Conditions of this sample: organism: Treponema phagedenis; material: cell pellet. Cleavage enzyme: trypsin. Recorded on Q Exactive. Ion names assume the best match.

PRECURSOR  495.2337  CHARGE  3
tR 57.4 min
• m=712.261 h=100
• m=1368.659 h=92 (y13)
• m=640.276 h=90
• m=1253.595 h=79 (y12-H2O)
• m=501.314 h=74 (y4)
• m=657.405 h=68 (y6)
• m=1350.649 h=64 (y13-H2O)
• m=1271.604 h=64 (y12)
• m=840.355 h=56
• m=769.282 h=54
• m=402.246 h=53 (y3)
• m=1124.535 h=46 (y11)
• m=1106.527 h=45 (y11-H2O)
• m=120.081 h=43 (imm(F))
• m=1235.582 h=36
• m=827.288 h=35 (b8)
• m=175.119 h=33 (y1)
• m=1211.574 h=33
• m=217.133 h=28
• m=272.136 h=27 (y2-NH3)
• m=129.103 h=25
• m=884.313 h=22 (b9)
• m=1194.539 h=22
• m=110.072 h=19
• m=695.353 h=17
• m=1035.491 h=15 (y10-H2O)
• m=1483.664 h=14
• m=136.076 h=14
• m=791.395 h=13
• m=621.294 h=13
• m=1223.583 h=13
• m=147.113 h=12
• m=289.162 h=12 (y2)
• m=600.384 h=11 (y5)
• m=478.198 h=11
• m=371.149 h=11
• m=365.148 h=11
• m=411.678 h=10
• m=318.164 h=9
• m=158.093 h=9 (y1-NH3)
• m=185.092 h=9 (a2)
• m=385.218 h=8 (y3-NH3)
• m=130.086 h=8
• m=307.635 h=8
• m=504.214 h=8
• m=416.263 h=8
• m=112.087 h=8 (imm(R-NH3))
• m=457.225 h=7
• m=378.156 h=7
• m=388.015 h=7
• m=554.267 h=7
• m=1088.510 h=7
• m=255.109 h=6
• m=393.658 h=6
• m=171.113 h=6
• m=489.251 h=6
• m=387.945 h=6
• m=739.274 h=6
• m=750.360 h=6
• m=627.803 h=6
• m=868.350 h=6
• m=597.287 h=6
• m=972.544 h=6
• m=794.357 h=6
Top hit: DPFASVGDGVVLNR, carrying a calcium ion in place of two protons (+37.947 Da) at an undetermined site (good, 90%)